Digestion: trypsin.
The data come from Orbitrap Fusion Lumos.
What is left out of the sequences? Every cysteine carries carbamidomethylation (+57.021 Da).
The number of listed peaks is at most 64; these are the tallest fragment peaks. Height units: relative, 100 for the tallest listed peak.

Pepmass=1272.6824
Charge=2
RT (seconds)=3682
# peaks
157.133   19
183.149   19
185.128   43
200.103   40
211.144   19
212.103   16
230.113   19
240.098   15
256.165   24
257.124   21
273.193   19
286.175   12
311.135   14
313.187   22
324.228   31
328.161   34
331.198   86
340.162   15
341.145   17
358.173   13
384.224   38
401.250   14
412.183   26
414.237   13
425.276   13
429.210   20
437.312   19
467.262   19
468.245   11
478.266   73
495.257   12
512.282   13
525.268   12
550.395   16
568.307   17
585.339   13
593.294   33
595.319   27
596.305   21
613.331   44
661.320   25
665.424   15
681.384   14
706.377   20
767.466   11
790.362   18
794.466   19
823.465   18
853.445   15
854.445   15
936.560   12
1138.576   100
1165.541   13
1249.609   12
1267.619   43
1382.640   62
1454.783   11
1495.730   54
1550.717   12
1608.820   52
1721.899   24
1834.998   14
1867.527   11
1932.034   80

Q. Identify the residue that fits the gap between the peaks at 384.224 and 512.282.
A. The step is 128.058; glutamine (Q) has residue mass 128.059 and matches it.

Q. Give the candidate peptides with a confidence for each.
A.
1. ALAQQTPIILLDEPTSFLDFPSK (confidence 0.99)

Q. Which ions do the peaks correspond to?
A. 331.198 = y3 | 478.266 = y4 | 593.294 = y5 | 706.377 = y6 | 853.445 = y7 | 1138.576 = y10 | 1267.619 = y11 | 1382.640 = y12 | 1495.730 = y13 | 1608.820 = y14 | 1721.899 = y15 | 1834.998 = y16 | 1932.034 = y17 | 185.128 = b2 | 256.165 = b3 | 384.224 = b4 | 512.282 = b5 | 613.331 = b6 | 823.465 = b8 | 313.187 = y3-H2O | 1249.609 = y11-H2O | 495.257 = b5-NH3 | 595.319 = b6-H2O | 596.305 = b6-NH3 | 157.133 = a2 | 585.339 = a6 | 183.149 = int. PI-CO | 200.103 = int. AQ | 211.144 = int. PI | 212.103 = int. QT-H2O | 230.113 = int. QT | 257.124 = int. QQ | 324.228 = int. PII | 328.161 = int. AQQ | 340.162 = int. QQT-H2O | 358.173 = int. QQT | 425.276 = int. TPII | 429.210 = int. AQQT | 437.312 = int. PIIL | 550.395 = int. PIILL | 661.320 = int. PTSFLD | 665.424 = int. PIILLD | 854.445 = y7 13C

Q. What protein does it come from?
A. ABC transporter ATP-binding protein (CTM50_09260, A0A2D3NCW3), residues 153 to 175 (shared; other genes: 9).

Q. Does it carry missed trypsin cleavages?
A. The peptide contains none.

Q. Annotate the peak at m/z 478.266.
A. You are looking at y4 at m/z 478.266, which corresponds to the last 4 residues (FPSK), charge 1+.